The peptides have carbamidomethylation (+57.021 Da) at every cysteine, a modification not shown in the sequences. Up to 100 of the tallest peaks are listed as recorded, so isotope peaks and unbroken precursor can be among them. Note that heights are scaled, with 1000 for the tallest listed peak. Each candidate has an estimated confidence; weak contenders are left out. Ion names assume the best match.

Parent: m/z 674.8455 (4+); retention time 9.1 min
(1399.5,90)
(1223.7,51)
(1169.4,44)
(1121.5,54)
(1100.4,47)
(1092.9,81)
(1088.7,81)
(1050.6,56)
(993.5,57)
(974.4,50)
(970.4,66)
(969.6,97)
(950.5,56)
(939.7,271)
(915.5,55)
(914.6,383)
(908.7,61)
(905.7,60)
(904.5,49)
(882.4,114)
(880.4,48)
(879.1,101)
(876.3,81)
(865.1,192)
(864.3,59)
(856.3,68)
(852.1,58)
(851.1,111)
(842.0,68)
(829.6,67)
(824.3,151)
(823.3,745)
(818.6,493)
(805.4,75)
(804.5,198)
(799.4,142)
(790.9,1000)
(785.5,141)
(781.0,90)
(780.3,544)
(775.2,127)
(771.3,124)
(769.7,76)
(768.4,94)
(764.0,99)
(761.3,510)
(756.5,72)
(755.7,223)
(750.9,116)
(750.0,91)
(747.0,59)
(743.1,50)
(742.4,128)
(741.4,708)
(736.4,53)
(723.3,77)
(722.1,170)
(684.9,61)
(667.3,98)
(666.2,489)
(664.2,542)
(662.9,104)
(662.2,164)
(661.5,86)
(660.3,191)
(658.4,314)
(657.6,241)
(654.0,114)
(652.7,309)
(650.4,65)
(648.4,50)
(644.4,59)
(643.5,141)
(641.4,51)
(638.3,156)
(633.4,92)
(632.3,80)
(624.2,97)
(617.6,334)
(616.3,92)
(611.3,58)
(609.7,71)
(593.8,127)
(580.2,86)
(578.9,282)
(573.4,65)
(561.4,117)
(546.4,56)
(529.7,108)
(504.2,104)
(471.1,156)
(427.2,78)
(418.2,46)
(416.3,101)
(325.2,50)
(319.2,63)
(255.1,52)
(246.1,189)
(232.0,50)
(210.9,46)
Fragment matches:
246.1: y2 +VK
573.4: y5 +PTE
578.9: y11(2+)
643.5: y12(2+) +E
864.3: y16(2+)
1092.9: y20(2+)
761.3: y21(3+) +P
780.3: y22(3+) +G
416.3: b4
529.7: b10(2+)
593.8: b11(2+) +E
771.3: b14(2+) +PQE
879.1: b16(2+) +SE
914.6: b17(2+) +A
851.1: b24(3+)
633.4: b12-18(2+)
652.7: y18(3+) or b18(3+)
741.4: y7 or b7
969.6: b18-18(2+) or y18-18(2+)
Leading candidate: TEKGPVETKSEPQESEAKPAPTEVK, probability 99%
Mods: none
Chemical formula: C115H190N30O44
Calculated monoisotopic mass: 2695.3552 Da
Precursor error: -0.9 ppm
Intensity explained: 28%
Backbone bonds with an ion: 13 of 24
Protein: Neural cell adhesion molecule 1 (Ncam1, A0A8I6ACD2)
Residues: 1079-1103
Protein's organism: Rattus norvegicus

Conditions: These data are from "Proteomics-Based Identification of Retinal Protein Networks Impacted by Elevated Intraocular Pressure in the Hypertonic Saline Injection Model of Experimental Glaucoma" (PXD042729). The sample was obtained from Rattus norvegicus. Conditions of this sample: strain: Brown Norway; material: retina. Proteins were subjected to digestion with trypsin. The experiment used LTQ Orbitrap Velos as its mass spectrometer. MS2 resolution: low (0.5 m/z tolerance).